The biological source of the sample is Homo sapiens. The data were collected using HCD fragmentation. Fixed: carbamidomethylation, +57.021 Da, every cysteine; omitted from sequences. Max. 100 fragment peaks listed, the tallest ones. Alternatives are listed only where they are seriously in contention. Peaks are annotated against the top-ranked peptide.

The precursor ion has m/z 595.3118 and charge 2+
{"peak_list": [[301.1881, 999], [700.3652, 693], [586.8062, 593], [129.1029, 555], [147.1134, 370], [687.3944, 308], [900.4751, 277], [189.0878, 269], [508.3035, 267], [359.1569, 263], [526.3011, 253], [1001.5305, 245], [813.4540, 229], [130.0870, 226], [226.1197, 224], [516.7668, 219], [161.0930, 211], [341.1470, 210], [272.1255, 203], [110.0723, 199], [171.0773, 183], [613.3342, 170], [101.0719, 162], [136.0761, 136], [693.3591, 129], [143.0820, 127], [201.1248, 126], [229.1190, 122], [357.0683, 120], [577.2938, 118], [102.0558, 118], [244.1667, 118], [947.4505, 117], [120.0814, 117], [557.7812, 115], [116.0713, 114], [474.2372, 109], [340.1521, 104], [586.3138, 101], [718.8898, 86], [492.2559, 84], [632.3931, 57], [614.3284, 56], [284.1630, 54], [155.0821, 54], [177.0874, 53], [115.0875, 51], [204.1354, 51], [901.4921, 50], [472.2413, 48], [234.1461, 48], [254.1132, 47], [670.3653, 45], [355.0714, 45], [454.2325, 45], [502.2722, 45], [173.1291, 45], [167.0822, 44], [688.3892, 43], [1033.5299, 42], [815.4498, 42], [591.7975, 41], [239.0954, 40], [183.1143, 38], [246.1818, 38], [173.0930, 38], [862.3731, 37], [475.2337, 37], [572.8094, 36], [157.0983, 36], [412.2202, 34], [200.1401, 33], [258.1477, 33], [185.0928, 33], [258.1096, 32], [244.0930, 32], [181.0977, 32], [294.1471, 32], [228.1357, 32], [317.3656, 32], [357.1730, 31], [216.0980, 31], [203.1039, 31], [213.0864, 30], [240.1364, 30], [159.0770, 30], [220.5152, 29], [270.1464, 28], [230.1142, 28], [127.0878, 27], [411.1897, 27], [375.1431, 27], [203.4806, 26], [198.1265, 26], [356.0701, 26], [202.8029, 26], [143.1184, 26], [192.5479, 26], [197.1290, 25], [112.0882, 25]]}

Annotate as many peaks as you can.
147.1134 y1 +K | 204.1354 y2 +G | 301.1881 y3 +P | 526.3011 y5 +PQ | 613.3342 y6 +S | 700.3652 y7 +S | 813.4540 y8 +I | 900.4751 y9 +S | 1001.5305 y10 +T | 189.0878 b2 +ST | 129.1029 y1-18 | 130.0870 y1-17 | 284.1630 y3-17 | 412.2202 y4-17 | 171.0773 b2-18 | 272.1255 b3-18 | 359.1569 b4-18 | 472.2413 b5-18 | 161.0930 a2 | 127.0878 internal PG-28 | 155.0821 internal PG | 157.0983 internal SP-28 | 167.0822 internal SP-18 | 173.1291 internal SI-28 | 183.1143 internal SI-18 | 185.0928 internal SP | 198.1265 internal PQ-28 | 201.1248 internal SI | 203.1039 internal TT | 226.1197 internal PQ | 101.0719 imm. Q

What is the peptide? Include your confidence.
  STTSISSPQPGK 0.99

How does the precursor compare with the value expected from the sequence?
With a calculated m/z of 595.3066, the error comes to +8.7 ppm.

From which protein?
Drebrin-like protein (DBNL, Q9UJU6), residues 269 to 280.